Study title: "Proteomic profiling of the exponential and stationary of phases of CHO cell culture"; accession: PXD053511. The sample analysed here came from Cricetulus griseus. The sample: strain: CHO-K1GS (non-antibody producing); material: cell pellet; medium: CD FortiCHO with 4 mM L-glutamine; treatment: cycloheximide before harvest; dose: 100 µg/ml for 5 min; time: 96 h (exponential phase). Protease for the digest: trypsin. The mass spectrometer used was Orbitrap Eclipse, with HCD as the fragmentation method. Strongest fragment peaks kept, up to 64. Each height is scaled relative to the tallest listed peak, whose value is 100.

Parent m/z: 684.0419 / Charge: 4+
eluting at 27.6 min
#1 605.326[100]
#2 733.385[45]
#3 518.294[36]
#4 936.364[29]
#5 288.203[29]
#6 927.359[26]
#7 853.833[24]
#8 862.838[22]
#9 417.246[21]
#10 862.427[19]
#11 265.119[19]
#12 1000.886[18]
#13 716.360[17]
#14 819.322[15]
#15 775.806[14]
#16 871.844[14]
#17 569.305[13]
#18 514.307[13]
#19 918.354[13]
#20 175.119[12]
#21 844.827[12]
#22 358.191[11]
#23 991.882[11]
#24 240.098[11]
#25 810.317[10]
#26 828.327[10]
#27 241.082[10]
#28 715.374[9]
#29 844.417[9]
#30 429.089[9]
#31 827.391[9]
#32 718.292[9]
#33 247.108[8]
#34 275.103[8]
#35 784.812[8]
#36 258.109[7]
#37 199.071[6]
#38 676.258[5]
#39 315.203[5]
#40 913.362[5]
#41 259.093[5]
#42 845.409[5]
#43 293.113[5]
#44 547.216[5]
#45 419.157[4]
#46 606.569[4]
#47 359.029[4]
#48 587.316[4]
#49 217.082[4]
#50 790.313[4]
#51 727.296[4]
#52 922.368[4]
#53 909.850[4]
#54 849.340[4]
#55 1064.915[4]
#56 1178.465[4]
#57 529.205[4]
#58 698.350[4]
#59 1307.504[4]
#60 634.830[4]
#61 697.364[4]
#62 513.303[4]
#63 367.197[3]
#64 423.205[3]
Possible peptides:
1. EYGSQESKHEYDDSSEEQSTEIR | 0.99
Calculated monoisotopic mass: 2732.1322 Da; Share of listed intensity explained: 78%; Cleavages seen: 12 of 22; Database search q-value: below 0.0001; Protein's organism: Cricetulus griseus
Peaks accounted for:
y1: 175.119
y2: 288.203
y3: 417.246
y4: 518.294
y5: 605.326
y6: 733.385
y6^2: 367.197
y7: 862.427
b2: 293.113
b12^2: 727.296
b13^2: 784.812
b14^2: 828.327
b15^2: 871.844
b16^2: 936.364
b17^2: 1000.886
b18^2: 1064.915
y5-H2O: 587.316
y6-H2O: 715.374
y6-NH3: 716.360
y6-H2O^2: 358.191
y7-H2O: 844.417
y7-NH3: 845.409
y7-NH3^2: 423.205
b2-H2O: 275.103
b4-H2O: 419.157
b5-H2O: 547.216
b6-H2O: 676.258
b12-H2O^2: 718.292
b13-H2O^2: 775.806
b14-H2O^2: 819.322
b15-H2O^2: 862.838
b16-H2O^2: 927.359
b17-H2O^2: 991.882
a2: 265.119
int ES-H2O: 199.071
int ES: 217.082
int QE-H2O: 240.098
int EE-H2O: 241.082
int QE: 258.109
int EE: 259.093